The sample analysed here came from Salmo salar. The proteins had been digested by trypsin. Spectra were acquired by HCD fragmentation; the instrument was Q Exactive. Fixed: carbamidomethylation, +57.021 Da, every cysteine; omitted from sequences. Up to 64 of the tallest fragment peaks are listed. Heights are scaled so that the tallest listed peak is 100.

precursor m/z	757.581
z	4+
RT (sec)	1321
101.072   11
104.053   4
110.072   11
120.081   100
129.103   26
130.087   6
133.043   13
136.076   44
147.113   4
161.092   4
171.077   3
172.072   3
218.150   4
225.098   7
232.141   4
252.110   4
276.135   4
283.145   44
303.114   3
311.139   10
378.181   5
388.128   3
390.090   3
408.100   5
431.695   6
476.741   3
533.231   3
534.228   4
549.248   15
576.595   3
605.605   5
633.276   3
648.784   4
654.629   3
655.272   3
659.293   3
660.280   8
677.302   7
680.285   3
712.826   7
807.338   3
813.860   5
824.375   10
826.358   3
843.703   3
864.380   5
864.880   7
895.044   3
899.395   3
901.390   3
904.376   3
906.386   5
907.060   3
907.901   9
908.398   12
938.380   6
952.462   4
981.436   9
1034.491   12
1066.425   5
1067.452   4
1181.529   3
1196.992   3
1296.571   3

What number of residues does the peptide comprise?
It has 26 residues.

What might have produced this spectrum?
#1 FYTSHNGMQFSTSDKDNDKFQGNCAK [0.99]

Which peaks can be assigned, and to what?
120.08 = immonium F, 136.08 = immonium Y, 283.15 = a2, 129.10 = y1-H2O, 549.25 = y5, 133.04 = immonium C(cam), 908.40 = y16(2+)+i, 110.07 = immonium H, 101.07 = immonium Q, 824.38 = y7, 311.14 = b2, 981.44 = y17(2+), 907.90 = y16(2+), 660.28 = y6-NH3, 677.30 = y6, 225.10 = internal SH, 864.88 = y15(2+)+i, 712.83 = y12(2+), 938.38 = b8, 130.09 = y1-NH3, 378.18 = y3, 813.86 = y14(2+), 864.38 = y15(2+), 1066.43 = b9, 605.61 = y16(3+), 906.39 = y24(3+), 952.46 = y8, 104.05 = immonium M, 147.11 = y1, 218.15 = y2, 648.78 = y11(2+), 276.14 = internal QF, 252.11 = internal HN, 1296.57 = y11, 576.60 = y15(3+), 843.70 = y22(3+), 476.74 = y8(2+), 654.63 = y17(3+), 807.34 = b7, 303.11 = internal NGM, 172.07 = internal NG, 899.40 = y16-NH3(2+), 1181.53 = y10

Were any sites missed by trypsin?
It contains 2, located after K15 and K19.